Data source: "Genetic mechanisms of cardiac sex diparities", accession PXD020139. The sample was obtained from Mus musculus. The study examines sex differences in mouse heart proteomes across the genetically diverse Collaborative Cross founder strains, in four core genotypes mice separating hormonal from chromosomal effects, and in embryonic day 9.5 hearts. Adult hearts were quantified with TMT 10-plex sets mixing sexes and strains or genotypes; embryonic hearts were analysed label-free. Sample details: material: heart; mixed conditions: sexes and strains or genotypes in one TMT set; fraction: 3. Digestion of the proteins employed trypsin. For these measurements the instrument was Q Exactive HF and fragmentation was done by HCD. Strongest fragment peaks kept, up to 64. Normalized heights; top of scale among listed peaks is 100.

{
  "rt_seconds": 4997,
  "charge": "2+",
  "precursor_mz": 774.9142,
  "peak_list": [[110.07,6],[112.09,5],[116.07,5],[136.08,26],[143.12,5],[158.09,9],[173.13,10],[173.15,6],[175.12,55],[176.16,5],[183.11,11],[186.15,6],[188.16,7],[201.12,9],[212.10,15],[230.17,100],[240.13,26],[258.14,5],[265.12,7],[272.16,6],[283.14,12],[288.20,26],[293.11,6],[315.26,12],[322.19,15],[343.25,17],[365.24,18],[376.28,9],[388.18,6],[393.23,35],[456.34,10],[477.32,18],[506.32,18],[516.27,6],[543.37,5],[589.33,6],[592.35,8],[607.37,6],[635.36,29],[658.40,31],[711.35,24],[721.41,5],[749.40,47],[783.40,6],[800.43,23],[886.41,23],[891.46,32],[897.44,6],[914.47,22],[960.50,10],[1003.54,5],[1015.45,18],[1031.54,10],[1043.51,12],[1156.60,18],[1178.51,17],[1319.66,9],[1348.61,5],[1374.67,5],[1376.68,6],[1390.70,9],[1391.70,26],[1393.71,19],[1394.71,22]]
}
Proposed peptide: [TMT6plex]-YLENPNALTER (near certain, 99%)
PTMs: a TMT 6/10/11-plex tag on the N-terminus; Theoretical neutral mass: 1547.8147 Da; Error: -0.5 ppm; Matched intensity: 49%; Cleavages seen: 7 of 10; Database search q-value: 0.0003; Protein match: KN motif and ankyrin repeat domain-containing protein 2 (Kank2, Q8BX02); Location: 596-606; Organism: Mus musculus
Ion assignments:
112.09: imm R-NH3
136.08: imm Y
158.09: y1-NH3
175.12: y1
230.17: whole tag
283.14: internal-PNA
365.24: a1
388.18: y3-NH3
393.23: b1
506.32: b2
589.33: y5
607.37: a3
635.36: b3
721.41: a4
749.40: b4
783.40: y7-NH3
800.43: y7
897.44: y8-NH3
914.47: y8
960.50: b6
1003.54: a7
1031.54: b7
1043.51: y9
1156.60: y10